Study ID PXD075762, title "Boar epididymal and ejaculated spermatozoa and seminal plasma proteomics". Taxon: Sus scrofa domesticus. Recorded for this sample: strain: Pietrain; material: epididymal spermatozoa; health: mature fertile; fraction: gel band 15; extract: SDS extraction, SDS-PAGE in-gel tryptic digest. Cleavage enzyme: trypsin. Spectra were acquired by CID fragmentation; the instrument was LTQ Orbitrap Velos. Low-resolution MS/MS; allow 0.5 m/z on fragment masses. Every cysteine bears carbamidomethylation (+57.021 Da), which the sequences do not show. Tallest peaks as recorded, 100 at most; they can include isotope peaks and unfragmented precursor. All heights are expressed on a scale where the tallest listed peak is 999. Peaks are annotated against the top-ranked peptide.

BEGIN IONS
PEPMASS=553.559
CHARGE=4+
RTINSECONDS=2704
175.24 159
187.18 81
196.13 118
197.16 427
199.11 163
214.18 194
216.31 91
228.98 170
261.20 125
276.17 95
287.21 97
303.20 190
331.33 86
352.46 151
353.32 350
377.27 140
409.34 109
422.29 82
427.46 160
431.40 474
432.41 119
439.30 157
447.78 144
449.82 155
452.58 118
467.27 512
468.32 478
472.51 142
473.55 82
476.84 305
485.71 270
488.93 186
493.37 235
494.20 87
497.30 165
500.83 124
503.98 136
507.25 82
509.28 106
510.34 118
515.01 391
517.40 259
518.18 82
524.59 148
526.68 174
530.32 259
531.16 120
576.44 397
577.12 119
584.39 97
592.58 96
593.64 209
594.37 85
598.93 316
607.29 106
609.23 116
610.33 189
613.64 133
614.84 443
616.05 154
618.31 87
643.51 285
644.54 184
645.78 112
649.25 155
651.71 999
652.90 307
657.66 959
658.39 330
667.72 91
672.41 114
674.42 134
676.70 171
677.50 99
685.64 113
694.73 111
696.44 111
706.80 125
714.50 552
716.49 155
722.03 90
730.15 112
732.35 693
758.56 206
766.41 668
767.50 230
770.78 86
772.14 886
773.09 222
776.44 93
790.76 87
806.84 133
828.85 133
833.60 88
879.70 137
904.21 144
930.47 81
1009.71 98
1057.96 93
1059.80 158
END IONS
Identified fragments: 175.24 (y1), 303.20 (y2), 431.40 (y3), 530.32 (y4), 643.51 (y5), 714.50 (y6), 593.64 (y10^2), 476.84 (y12^3), 772.14 (y13^2), 515.01 (y13^3), 828.85 (y14^2), 576.44 (y15^3), 614.84 (y16^3), 685.64 (b12^2), 467.27 (b4-18), 766.41 (b7-18), 214.18 (a2), 353.32 (y9^3 or b3-17), 657.66 (y17^3 or y11^2), 432.41 (y3 iso1), 531.16 (y4 iso1), 767.50 (b7-18 iso1)
Suggested sequence: QIQDAIDLEKSQQALVQKR
Posterior probability: 99%
Could also be: none close
Calculated monoisotopic mass: 2210.2019 Da | Explained intensity: 38% | Bond coverage: 13 of 18 | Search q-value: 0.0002 | Residues the ladder does not order: Q1-Q3, L8-E9, K10-Q12